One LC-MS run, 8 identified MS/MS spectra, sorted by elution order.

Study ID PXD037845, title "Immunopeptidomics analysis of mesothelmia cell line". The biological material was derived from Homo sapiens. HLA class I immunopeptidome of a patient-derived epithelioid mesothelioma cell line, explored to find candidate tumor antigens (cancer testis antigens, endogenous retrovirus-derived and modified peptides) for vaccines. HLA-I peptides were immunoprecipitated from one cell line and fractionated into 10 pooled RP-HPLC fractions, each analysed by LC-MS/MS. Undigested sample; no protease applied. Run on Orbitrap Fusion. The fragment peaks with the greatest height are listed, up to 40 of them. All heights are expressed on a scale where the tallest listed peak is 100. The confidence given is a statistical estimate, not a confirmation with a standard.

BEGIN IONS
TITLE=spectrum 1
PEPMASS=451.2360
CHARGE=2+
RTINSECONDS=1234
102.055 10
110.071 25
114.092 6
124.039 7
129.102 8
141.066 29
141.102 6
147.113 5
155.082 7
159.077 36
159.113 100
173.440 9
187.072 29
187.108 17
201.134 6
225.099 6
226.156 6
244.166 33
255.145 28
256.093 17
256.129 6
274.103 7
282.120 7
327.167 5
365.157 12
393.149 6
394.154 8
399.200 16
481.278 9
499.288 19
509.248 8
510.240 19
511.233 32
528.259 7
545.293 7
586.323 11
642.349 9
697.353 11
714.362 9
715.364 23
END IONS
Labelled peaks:
y1 +K 147.11
y2 +P 244.17
y5 +PGT 499.29
y6 +S 586.32
y7 +E 715.36
b2 +SV 187.11
y1-H2O 129.10
y2-H2O 226.16
y5-H2O 481.28
y7-H2O 697.35
a2 159.11
PGT internal 256.13
E immonium 102.06
Proposed peptide: SVESPGTPK (confident, 99%)

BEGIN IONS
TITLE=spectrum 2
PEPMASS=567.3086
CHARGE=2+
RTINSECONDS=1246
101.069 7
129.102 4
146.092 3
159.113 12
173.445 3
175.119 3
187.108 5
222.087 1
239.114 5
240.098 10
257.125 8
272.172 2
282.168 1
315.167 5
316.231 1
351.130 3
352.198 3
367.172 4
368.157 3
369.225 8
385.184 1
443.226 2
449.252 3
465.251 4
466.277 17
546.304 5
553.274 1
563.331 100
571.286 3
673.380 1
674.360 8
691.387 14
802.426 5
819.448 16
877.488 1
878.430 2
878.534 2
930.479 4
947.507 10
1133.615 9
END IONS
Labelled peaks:
y1 +R 175.12
y2 +P 272.17
y3 +P 369.23
y4 +P 466.28
y5 +P 563.33
y5 2+ 282.17
y6 +Q 691.39
y7 +Q 819.45
y8 +Q 947.51
b2 +SV 187.11
b3 +Q 315.17
b4 +Q 443.23
b5 +Q 571.29
y3-NH3 352.20
y4-NH3 449.25
y5-NH3 546.30
y6-NH3 674.36
y7-NH3 802.43
y8-NH3 930.48
b5-H2O 553.27
a2 159.11
precursor 1133.62
QQ internal 257.13
QQQ internal 385.18
Proposed peptide: SVQQQPPPPR (confident, 99%)

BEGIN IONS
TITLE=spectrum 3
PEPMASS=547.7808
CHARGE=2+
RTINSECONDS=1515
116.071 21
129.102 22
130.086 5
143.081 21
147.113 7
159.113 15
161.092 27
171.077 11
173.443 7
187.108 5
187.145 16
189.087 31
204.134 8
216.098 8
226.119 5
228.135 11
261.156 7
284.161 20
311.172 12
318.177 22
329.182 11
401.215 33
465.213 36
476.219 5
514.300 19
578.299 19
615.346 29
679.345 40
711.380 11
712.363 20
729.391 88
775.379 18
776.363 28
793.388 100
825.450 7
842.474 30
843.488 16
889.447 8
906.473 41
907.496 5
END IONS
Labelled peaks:
y1 +K 147.11
y2 +N 261.16
y3 +G 318.18
y4 +M(+15.99) 465.21
y5 +I 578.30
y6 +T 679.35
y7 +N 793.39
y8 +I 906.47
b2 +ST 189.09
y1-H2O 129.10
y1-NH3 130.09
y4-CH4SO 401.22
y5-CH4SO 514.30
y6-CH4SO 615.35
y7-CH4SO 729.39
y7-H2O 775.38
y7-NH3 776.36
y8-CH4SO 842.47
y8-NH3 889.45
b2-H2O 171.08
b3-H2O 284.16
a2 161.09
NT internal 216.10
IN internal 228.14
TIN-H2O internal 311.17
TIN internal 329.18
NTIM(+15.99) internal 476.22
Proposed peptide: STINTIM(+15.99)GNK (confident, 99%)

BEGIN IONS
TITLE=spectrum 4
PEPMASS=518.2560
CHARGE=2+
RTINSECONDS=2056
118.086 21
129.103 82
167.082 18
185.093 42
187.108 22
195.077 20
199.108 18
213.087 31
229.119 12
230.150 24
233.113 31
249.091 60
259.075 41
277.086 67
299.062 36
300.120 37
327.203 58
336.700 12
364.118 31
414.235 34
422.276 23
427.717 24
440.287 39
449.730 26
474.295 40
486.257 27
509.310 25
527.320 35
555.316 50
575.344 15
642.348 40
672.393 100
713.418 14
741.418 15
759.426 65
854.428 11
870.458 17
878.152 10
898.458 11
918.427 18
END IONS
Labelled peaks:
y1 +V 118.09
y2 +D 233.11
y4 +KL 474.30
y5 +T 575.34
y6 +P 672.39
y6 2+ 336.70
y7 +S 759.43
b2 +M(+15.99)E 277.09
b3 +S 364.12
b8 918.43
y7-H2O 741.42
y8-H2O 870.46
b2-CH4SO 213.09
b2-H2O 259.08
b3-CH4SO 300.12
b8-CH4SO 854.43
a2 249.09
precursor-CH4SO 2+ 486.26
SP-H2O internal 167.08
SP internal 185.09
PT internal 199.11
LD internal 229.12
TK internal 230.15
PTK internal 327.20
SPTK internal 414.24
PTKL internal 440.29
PTKLD internal 555.32
Proposed peptide: M(+15.99)ESPTKLDV (confident, 99%)

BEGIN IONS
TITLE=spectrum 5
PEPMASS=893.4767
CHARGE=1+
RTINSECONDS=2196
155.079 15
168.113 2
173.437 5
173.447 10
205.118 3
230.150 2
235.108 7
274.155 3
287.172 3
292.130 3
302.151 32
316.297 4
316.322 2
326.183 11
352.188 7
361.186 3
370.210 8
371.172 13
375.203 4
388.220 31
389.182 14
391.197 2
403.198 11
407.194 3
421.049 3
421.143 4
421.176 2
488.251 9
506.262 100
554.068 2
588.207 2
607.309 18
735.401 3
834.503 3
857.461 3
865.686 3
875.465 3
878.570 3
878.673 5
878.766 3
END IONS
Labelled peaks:
y2 +SV 205.12
y3 +F 352.19
y5 +PG 506.26
y6 +T 607.31
y7 +K 735.40
b3 +SAK 287.17
b4 +T 388.22
y4-H2O 391.20
y5-H2O 488.25
b4-H2O 370.21
precursor-H2O 875.47
KT internal 230.15
FS internal 235.11
GFS internal 292.13
PGF internal 302.15
PGFS internal 389.18
TPGF internal 403.20
Proposed peptide: SAKTPGFSV (confident, 99%)

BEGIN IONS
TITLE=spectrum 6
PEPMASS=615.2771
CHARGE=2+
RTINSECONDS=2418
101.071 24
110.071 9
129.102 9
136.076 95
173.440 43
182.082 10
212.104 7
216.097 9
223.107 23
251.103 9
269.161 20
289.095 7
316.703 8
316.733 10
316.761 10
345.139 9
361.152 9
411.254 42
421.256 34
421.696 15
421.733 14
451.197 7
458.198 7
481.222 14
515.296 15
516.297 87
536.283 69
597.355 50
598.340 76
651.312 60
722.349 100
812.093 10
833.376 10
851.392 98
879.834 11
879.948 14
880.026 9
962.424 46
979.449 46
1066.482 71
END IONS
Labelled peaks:
y3 +RVF 421.26
y4 +D 536.28
y5 +D 651.31
y6 +A 722.35
y7 +E 851.39
y8 +Q 979.45
y9 +S 1066.48
b2 +YS 251.10
y7-H2O 833.38
y8-NH3 962.42
y8-H2O 2+ 481.22
b3-H2O 361.15
a2 223.11
SQ internal 216.10
SQE internal 345.14
ADDR internal 458.20
Q immonium 101.07
Y immonium 136.08
Proposed peptide: YSQEADDRVF (confident, 99%)

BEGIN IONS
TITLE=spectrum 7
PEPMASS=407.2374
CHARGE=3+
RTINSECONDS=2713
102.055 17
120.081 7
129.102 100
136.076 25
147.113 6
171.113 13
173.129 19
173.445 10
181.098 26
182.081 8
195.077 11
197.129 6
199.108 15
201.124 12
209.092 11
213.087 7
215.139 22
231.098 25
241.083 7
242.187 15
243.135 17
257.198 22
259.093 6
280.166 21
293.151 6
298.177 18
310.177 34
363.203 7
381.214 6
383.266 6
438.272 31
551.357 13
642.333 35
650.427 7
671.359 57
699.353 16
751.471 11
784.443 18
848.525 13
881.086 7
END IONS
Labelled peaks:
y1 +Y 182.08
y2 +K 310.18
y3 +K 438.27
y4 +I 551.36
y5 +V 650.43
y6 +T 751.47
y7 +P 848.53
b2 +LE 243.14
y2-NH3 293.15
a2 215.14
PTV-H2O internal 280.17
PTV internal 298.18
E immonium 102.06
Y immonium 136.08
Proposed peptide: LEEPTVIKKY (confident, 99%)

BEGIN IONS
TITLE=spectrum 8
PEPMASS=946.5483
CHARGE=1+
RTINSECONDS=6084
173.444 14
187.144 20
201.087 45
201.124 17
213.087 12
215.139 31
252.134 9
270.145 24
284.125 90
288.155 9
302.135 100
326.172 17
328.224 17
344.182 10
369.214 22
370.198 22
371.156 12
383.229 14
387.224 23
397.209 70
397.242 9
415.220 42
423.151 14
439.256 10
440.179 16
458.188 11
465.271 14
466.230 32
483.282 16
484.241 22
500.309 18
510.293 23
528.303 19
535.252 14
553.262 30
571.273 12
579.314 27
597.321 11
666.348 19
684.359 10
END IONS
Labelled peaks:
b2 +AE 201.09
b3 +T 302.14
b4 +L 415.22
b5 +L 528.30
b4-H2O 397.21
b5-H2O 510.29
b6-H2O 597.32
b7-H2O 684.36
a4 387.22
a5 500.31
LSS-H2O internal 270.15
LSS internal 288.16
ETL-H2O internal 326.17
TLL internal 328.22
ETL internal 344.18
Proposed peptide: AETLLSSLL (confident, 98%)